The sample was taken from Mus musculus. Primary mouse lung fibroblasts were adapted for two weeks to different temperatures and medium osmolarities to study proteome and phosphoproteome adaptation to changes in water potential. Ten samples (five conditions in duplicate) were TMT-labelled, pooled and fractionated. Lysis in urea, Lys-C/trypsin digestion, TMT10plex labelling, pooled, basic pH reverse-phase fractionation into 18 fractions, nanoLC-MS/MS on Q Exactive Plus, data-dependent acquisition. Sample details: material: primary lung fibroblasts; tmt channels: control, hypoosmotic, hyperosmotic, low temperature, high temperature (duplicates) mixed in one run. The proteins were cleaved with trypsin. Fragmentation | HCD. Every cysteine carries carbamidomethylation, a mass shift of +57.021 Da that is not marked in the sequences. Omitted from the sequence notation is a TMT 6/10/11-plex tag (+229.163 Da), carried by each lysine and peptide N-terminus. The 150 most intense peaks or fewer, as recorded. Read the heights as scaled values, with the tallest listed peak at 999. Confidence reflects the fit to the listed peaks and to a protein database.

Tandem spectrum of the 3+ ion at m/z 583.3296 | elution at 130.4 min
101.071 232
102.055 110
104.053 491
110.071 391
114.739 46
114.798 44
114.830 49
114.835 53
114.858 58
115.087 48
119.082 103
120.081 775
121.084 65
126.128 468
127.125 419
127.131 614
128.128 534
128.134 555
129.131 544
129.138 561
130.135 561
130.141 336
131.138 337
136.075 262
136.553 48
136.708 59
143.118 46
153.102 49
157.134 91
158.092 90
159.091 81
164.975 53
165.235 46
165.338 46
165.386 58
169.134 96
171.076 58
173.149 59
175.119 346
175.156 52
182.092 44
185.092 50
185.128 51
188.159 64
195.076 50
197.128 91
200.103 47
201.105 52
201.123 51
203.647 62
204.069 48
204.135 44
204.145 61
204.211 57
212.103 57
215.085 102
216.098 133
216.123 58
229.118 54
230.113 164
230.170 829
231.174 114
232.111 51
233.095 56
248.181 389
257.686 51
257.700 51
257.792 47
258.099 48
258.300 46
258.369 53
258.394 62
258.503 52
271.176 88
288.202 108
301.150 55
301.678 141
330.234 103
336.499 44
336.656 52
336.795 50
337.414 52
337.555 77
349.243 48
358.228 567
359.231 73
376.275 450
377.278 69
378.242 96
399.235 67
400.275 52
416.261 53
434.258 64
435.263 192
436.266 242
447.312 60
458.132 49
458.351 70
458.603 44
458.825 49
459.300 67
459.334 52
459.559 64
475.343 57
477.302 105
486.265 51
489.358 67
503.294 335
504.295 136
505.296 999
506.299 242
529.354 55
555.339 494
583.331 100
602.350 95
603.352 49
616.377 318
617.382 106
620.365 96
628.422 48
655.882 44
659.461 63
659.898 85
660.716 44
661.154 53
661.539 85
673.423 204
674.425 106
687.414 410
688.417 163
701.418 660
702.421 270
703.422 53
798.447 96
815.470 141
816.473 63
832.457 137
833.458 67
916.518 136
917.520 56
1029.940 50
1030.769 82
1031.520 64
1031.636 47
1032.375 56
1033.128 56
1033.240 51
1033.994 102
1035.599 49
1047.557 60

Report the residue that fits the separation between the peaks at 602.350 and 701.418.
The gap is 99.068, which matches valine (V), residue mass 99.068.

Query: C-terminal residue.
R, arginine.

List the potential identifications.
QFPVMTQAISQIR
Assignment confidence: high

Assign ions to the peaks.
y1 = 175.119, y2 = 288.202, y3 = 416.261, y4 = 503.294, y5 = 616.377, y6 = 687.414, y7 = 815.470, y8 = 916.518, y9 = 1047.557, b1 = 358.228, b2 = 505.296, b3 = 602.350, b4 = 701.418, b5 = 832.457, y1-17 = 158.092, y2-17 = 271.176, y3-17 = 399.235, y4-17 = 486.265, y7-17 = 798.447, a1 = 330.234, a2 = 477.302, a4 = 673.423, p^3+ = 583.331, int AI-28 = 157.134, int PV-28 = 169.134, int AI = 185.128, int PV = 197.128, int QA = 200.103, int IS = 201.123, int TQ-18 = 212.103, int MT-18 = 215.085, int SQ = 216.098, int TQ = 230.113, int MT = 233.095, int TQA = 301.150, immonium Q = 101.071, immonium M = 104.053, immonium F = 120.081, whole tag = 230.170, reporter = 126.128, reporter = 127.125, reporter = 127.131, reporter = 128.128, reporter = 128.134, reporter = 129.131, reporter = 129.138, reporter = 130.135, reporter = 130.141, reporter = 131.138, immonium F 13C = 121.084, whole tag 13C = 231.174, b1 13C = 359.231, y4 13C = 504.295, b2 13C = 506.299, b3 13C = 603.352, y5 13C = 617.382, a4 13C = 674.425, y6 13C = 688.417, b4 13C = 702.421, b4 13C2 = 703.422, y7 13C = 816.473, b5 13C = 833.458, y8 13C = 917.520

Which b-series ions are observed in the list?
b1, b2, b3, b4 and b5.

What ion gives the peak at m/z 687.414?
m/z 687.414 represents y6, namely the last 6 residues (AISQIR), charge 1+.

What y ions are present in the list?
y1, y2, y3, y4, y5, y6, y7, y8 and y9.

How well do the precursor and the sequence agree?
The theoretical value, m/z 583.3291, yields a relative error of +0.9 ppm.